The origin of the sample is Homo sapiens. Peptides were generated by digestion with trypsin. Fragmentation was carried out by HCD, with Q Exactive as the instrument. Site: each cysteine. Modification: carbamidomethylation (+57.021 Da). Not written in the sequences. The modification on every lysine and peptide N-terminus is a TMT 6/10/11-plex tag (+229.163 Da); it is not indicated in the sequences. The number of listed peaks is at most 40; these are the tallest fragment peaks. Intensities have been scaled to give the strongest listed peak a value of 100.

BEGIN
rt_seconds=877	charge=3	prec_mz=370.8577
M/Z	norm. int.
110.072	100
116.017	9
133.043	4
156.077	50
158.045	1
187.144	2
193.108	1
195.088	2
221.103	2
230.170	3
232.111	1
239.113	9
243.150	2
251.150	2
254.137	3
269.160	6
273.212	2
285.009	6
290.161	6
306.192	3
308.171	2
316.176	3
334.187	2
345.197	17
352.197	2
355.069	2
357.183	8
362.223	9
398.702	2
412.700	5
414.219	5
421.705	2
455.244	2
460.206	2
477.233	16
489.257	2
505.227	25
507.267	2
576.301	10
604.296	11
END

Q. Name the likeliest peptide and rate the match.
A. DCVHTLH
P(correct): 95%

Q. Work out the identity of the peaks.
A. immonium H = 110.07; immonium C(cam) = 133.04; y1 = 156.08; internal-HT-H2O = 221.10; whole tag = 230.17; internal-HT = 239.11; y2-H2O = 251.15; y4²⁺ = 254.14; y2 = 269.16; b1 = 345.20; y3-H2O = 352.20; b5-H2O²⁺ = 412.70; b5²⁺ = 421.71; a2 = 477.23; y4-H2O = 489.26; b2 = 505.23; y4 = 507.27; a3 = 576.30; b3 = 604.30

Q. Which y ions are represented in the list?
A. y1, y2 and y4.

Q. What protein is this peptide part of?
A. DNA repair protein complementing XP-C cells (XPC, Q01831), residues 679 to 685.

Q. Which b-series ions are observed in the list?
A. b1, b2, b3 and b5.

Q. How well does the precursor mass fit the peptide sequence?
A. The error is +2.0 ppm, given a calculated m/z of 370.8570.